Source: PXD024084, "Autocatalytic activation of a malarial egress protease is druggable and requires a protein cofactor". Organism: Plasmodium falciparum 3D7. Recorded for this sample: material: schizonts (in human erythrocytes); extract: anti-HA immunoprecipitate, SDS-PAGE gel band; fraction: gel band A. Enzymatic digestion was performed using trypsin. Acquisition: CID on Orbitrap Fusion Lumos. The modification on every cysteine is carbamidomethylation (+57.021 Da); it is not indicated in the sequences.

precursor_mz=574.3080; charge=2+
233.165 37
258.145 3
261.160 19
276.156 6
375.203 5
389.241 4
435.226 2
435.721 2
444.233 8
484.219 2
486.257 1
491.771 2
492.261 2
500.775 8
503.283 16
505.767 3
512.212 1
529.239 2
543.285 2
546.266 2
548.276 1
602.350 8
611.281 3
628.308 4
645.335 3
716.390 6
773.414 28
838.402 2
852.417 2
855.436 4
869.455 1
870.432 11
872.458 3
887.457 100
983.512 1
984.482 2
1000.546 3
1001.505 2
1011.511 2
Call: FLNGNVNIEK - 0.99
Formula: C51H82N14O16
Intensity explained: 94%
Bond coverage: 9 of 9
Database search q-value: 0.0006
Precursor neutral mass: 1146.601 Da
Termini: one end was not made by the enzyme
Order taken from the database: none
Peak identities:
| m/z | ion |
|---|---|
| 233.165 | a2 |
| 258.145 | y2-H2O |
| 261.160 | b2 |
| 276.156 | y2 |
| 375.203 | b3 |
| 389.241 | y3 |
| 435.226 | y8-H2O++ |
| 435.721 | y8-NH3++ |
| 444.233 | y8++ |
| 486.257 | y4-NH3 |
| 491.771 | y9-H2O++ |
| 492.261 | y9-NH3++ |
| 500.775 | y9++ |
| 503.283 | y4 |
| 529.239 | b5-NH3 |
| 546.266 | b5 |
| 602.350 | y5 |
| 628.308 | b6-NH3 |
| 645.335 | b6 |
| 716.390 | y6 |
| 773.414 | y7 |
| 855.436 | b8-NH3 |
| 869.455 | y8-H2O |
| 870.432 | y8-NH3 |
| 872.458 | b8 |
| 887.457 | y8 |
| 984.482 | b9-NH3 |
| 1000.546 | y9 |
| 1001.505 | b9 |